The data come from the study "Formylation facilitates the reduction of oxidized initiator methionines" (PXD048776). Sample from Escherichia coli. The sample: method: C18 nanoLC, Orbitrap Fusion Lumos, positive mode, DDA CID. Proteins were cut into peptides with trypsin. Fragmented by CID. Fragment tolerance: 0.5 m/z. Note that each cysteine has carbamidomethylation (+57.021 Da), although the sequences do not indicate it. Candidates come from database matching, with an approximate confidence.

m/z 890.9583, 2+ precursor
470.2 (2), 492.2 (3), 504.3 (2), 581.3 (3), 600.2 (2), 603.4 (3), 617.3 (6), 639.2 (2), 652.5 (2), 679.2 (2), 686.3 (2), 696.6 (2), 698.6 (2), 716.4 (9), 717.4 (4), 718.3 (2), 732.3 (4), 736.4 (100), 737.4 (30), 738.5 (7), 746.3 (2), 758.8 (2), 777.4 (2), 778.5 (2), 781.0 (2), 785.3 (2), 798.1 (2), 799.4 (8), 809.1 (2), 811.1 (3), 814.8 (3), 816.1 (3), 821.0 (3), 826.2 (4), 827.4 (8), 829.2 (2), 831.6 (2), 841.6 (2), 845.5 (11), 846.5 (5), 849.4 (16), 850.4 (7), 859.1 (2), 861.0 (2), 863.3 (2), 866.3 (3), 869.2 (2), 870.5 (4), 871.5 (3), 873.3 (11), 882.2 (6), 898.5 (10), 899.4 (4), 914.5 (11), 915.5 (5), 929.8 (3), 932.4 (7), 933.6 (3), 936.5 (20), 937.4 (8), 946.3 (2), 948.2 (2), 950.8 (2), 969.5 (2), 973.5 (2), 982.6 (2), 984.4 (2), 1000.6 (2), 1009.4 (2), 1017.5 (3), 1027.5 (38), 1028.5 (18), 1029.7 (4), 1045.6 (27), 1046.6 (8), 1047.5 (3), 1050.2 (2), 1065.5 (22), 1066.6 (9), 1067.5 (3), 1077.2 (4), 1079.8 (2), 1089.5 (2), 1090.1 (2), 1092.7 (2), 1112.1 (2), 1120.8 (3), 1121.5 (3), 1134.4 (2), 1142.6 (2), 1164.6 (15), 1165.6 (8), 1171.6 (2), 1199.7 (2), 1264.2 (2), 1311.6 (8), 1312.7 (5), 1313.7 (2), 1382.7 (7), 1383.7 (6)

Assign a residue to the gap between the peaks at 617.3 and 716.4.
For a gap of 99.1, the match is valine (V), with residue mass 99.1.

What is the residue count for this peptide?
The peptide is 16 residues long.

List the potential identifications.
IDAVAFVESIPFSETR 0.99

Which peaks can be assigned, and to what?
736.4: y6 | 1027.5: b10-H2O | 737.4: y6 isotope | 1045.6: b10 | 1065.5: y9 | 936.5: y8 | 1028.5: b10-H2O isotope | 849.4: y7 | 1164.6: y10 | 914.5: b9-H2O | 845.5: b8 | 1066.6: y9 isotope | 716.4: b7 | 1165.6: y10 isotope | 1046.6: b10 isotope | 937.4: y8 isotope | 1311.6: y11 | 827.4: b8-H2O | 932.4: b9 | 1382.7: y12 | 850.4: y7 isotope | 617.3: b6 | 1383.7: y12 isotope | 915.5: b9-H2O isotope | 846.5: b8 isotope | 1312.7: y11 isotope | 717.4: b7 isotope | 933.6: b9 isotope | 492.2: y4 | 1017.5: a10